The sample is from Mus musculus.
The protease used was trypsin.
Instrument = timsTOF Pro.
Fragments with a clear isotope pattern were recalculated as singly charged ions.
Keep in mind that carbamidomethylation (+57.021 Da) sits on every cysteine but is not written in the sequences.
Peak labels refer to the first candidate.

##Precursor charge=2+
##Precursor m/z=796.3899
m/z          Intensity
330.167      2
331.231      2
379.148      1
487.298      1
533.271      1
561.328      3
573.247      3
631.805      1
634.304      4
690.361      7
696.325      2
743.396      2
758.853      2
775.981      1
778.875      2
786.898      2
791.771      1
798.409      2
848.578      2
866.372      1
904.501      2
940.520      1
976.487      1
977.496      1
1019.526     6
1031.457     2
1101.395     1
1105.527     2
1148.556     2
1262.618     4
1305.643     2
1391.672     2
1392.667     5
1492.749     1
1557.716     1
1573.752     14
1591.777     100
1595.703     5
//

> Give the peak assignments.
y3: 331.231
y5: 561.328
y6: 690.361
y7: 904.501
y8: 1019.526
y9: 1148.556
y10: 1262.618
y10²⁺: 631.805
y11: 1391.672
y11²⁺: 696.325
b3: 330.167
b5: 573.247
b8: 1031.457
p: 1591.777

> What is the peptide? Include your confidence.
SLENEDK(+86.04)EETLAK (good)

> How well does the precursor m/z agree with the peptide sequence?
A theoretical m/z of 796.3885 puts the error at +1.7 ppm.

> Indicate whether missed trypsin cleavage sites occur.
No missed sites.